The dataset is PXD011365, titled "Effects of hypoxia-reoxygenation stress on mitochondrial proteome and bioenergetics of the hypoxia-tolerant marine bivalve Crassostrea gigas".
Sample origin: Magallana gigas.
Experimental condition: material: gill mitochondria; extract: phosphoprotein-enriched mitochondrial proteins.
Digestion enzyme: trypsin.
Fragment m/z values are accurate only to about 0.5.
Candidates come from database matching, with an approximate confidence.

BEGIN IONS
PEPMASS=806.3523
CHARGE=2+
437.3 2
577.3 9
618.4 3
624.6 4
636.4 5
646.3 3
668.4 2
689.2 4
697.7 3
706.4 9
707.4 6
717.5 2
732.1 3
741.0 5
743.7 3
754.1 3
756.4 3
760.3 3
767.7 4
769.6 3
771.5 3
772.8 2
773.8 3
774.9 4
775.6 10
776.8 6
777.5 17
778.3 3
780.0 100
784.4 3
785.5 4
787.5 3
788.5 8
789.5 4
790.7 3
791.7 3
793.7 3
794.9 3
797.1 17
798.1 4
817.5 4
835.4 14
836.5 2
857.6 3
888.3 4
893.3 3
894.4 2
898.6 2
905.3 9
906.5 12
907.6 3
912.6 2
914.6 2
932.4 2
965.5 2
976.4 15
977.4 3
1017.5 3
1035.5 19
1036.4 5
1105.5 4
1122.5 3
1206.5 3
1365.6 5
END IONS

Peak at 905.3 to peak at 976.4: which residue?
Difference 71.1, in line with alanine (A) (residue mass 71.0).

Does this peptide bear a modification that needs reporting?
Modifications to report: none.

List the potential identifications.
YELTEAQAESNEDL
Estimated confidence: very high, 99%

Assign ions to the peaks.
577.3 is y5, 706.4 is y6, 777.5 is y7, 905.3 is y8, 976.4 is y9, 1206.5 is y11, 636.4 is b5, 707.4 is b6, 835.4 is b7, 906.5 is b8, 1035.5 is b9, 1122.5 is b10, 1365.6 is b12, 760.3 is y7-NH3, 618.4 is b5-H2O, 817.5 is b7-H2O, 1017.5 is b9-H2O, 797.1 is parent-H2O(2+), 778.3 is y7 13C, 836.5 is b7 13C, 907.6 is b8 13C, 977.4 is y9 13C, 1036.4 is b9 13C

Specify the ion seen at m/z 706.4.
The signal at m/z 706.4 corresponds to y6, namely the last 6 residues (ESNEDL), charge 1+.